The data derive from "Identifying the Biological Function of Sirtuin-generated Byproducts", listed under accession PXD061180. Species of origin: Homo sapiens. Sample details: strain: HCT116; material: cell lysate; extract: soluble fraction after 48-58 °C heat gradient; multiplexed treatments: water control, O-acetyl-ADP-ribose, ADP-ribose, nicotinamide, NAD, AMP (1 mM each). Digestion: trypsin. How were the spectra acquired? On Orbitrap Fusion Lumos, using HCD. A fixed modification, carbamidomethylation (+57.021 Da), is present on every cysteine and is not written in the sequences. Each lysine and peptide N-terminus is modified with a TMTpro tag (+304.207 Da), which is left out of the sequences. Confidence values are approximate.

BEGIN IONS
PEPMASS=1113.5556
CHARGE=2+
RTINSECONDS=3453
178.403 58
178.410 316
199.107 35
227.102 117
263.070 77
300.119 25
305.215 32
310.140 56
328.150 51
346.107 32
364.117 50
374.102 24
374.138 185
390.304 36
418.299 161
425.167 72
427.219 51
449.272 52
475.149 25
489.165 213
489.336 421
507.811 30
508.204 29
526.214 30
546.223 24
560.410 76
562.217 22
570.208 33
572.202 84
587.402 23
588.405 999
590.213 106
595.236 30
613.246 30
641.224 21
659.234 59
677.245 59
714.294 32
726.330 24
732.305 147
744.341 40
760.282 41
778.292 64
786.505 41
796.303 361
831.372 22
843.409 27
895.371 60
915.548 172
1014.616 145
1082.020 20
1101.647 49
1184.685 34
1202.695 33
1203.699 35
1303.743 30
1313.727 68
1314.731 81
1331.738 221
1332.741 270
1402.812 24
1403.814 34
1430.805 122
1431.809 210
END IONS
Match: LAVPTEVSTEVPEM[Oxidation]DTST, 0.99
Mods: oxidation on M14
Monoisotopic mass: 2225.0946 Da
Cleavages seen: 11 of 17
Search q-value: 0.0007
Source protein: Zinc finger protein 593 (ZNF593, O00488)
Neutral mass: 2225.097 Da
Order taken from the database: P4-T5, P12-E13, M14-T18
Assignments: 199.107 (int(PT)), 227.102 (int(PE)), 263.070 (int(M[Oxidation]D)), 305.215 (intact tag), 310.140 (int(PTE-H2O)), 328.150 (int(PTE)), 346.107 (int(M[Oxidation]DT-H2O)), 364.117 (int(M[Oxidation]DT)), 374.138 (int(PEM[Oxidation])), 390.304 (a1), 418.299 (b1), 427.219 (int(VPTE)), 489.165 (int(PEM[Oxidation]D)), 489.336 (b2), 560.410 (a3), 570.208 (y5), 588.405 (b3), 590.213 (int(PEM[Oxidation]DT)), 677.245 (int(PEM[Oxidation]DTS)), 732.305 (y7-CH4SO), 778.292 (y7-H2O), 786.505 (b5), 796.303 (y7), 831.372 (y8-CH4SO), 895.371 (y8), 915.548 (b6), 1014.616 (b7), 1101.647 (b8), 1184.685 (b9-H2O), 1202.695 (b9), 1203.699 (b9 isotope), 1303.743 (a10), 1313.727 (b10-H2O), 1314.731 (b10-H2O isotope), 1331.738 (b10), 1332.741 (b10 isotope), 1402.812 (a11), 1403.814 (a11 isotope), 1430.805 (b11), 1431.809 (b11 isotope)